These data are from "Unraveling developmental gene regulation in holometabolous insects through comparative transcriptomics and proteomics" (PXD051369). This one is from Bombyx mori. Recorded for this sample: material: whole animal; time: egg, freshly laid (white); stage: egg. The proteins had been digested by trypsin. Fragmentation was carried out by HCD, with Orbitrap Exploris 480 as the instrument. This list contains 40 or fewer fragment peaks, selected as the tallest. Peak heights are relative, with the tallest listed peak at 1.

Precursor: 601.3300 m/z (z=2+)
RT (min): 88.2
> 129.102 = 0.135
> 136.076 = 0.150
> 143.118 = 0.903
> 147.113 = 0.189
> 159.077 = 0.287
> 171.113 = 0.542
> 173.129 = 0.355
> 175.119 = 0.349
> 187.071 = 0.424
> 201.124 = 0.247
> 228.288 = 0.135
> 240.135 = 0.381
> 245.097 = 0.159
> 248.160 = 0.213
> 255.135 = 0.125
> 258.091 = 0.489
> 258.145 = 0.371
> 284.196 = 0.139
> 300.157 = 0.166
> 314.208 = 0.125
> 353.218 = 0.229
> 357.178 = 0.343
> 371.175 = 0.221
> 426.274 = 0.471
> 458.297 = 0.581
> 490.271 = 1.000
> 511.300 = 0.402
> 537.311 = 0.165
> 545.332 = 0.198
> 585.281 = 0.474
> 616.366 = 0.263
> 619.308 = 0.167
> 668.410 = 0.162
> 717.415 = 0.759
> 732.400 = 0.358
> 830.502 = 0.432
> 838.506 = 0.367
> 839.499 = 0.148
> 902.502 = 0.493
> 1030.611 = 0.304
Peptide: DAIGLLEPM(ox)VK
Confidence: 99%
Modifications: oxidation on M9
Chemical formula: C53H92N12O17S
Theoretical neutral mass: 1200.6424 Da
Precursor error: +2.5 ppm
Taxon: Bombyx mori
Order not fixed by the main ion series: D1-A2, P8-V10
Assigned peaks:
mz,ion
129.10,y1-H2O
147.11,y1
159.08,a2
187.07,b2
284.20,int(IGL)
300.16,b3
357.18,b4
426.27,y4-CH4SO
490.27,y4
619.31,y5
732.40,y6
838.51,y8-CH4SO
902.50,y8
Probable second peptide in the scan: AVSLLTASPLTK/2 at m/z 600.87, with b2 171.11, y2 248.16, b3 258.15, y4 458.30, y5 545.33, y6 616.37, y7 717.42, y8 830.50, y10 1030.61